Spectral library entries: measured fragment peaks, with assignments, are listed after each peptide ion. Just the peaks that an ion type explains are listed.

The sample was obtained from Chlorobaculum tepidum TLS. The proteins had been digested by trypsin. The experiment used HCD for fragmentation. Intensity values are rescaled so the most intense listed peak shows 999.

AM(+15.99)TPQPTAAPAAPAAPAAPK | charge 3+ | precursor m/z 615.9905
219.0801	226	b2
226.1186	143	int. PQ
226.1552	52	y2-18
240.1346	551	int. AAP
244.1657	253	y2
252.1351	62	int. PTA-18
256.1297	63	b3-64
270.1453	64	int. PTA
311.1719	182	int. AAPA
313.1865	33	y7^2
315.2035	57	y3
320.1277	95	b3
327.1665	43	int. TPQ
337.1870	36	int. PAAP
341.1825	119	int. PTAA
361.7143	402	y8^2
408.2241	110	int. PAAPA
424.2183	37	int. TPQP
479.2618	417	int. PAAPAA
481.2777	81	y11^2
483.2928	384	y5
527.2288	90	b5-18
545.2394	135	b5
554.3295	172	y6
566.2944	75	int. PQPTAA
625.3665	185	y7
722.4197	999	y8
725.3306	74	b7-18
793.4573	171	y9
796.3687	71	b8-18
814.3799	75	b8
864.4928	125	y10
867.4009	130	b9-18
885.4121	189	b9
961.5461	284	y11
Confidence: firm, 99%

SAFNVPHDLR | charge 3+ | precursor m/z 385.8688
186.1237	231	int. NV-28
191.1179	138	int. AF-28
197.1284	36	int. VP
207.1243	42	int. PH-28
214.1185	23	int. NV
219.1130	68	int. AF
234.1237	84	int. FN-28
235.1191	201	int. PH
253.0933	82	int. HD
262.1187	641	int. FN
270.6480	165	y4^2
271.1768	78	y2-17
288.2031	921	y2
319.1748	216	y5^2
333.1563	38	int. AFN
350.1459	118	int. PHD
403.2303	145	y3
463.2287	36	int. PHDL
523.2625	27	y4-17
540.2893	206	y4
620.3163	73	y5-17
637.3417	999	y5
736.4099	73	y6
850.4524	68	y7
Confidence: firm, 99%

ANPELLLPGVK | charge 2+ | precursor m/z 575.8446
186.0873	272	b2
254.1502	174	int. PGV
303.2014	80	y3
340.1865	278	int. PEL
395.1550	107	b4-17
400.2557	999	y4
453.2711	102	int. PELL
483.3054	933	y9^2
513.3399	286	y5
566.3547	125	int. PELLL
626.4243	387	y6
739.5082	733	y7
831.4572	220	b8-17
850.5367	79	y8-18
868.5507	414	y8
965.6013	439	y9
Confidence: firm, 98%

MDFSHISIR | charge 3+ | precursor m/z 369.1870
219.0800	62	a2
271.1763	88	y2-17
313.1927	300	y5^2
338.1824	69	int. SHI
356.7089	122	y6^2
372.1669	56	int. FSH
375.2352	797	y3
487.1914	65	int. DFSH
488.3189	999	y4
625.3779	427	y5
712.4095	420	y6
Confidence: firm, 99%

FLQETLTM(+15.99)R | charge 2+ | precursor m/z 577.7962
233.1644	981	a2
261.1593	999	b2
359.2041	79	y3-64
423.2014	99	y3
438.7157	145	y7-18^2
472.2881	70	y4-64
573.3358	142	y5-64
637.3350	148	y5
702.3766	291	y6-64
766.3740	215	y6
830.4363	357	y7-64
894.4346	230	y7
Confidence: firm, 98%

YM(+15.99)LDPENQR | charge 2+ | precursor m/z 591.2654
247.1072	66	b2-64
311.1056	197	b2
376.1539	56	int. M(+15.99)LD
417.2193	65	y3
424.1886	31	b3
475.2183	53	b4-64
539.2188	35	b4
559.2668	69	parent-64^2
626.2887	42	y5-17
643.3156	999	y5
758.3442	164	y6
871.4267	293	y7
1001.4470	59	y8-17
Confidence: firm, 99%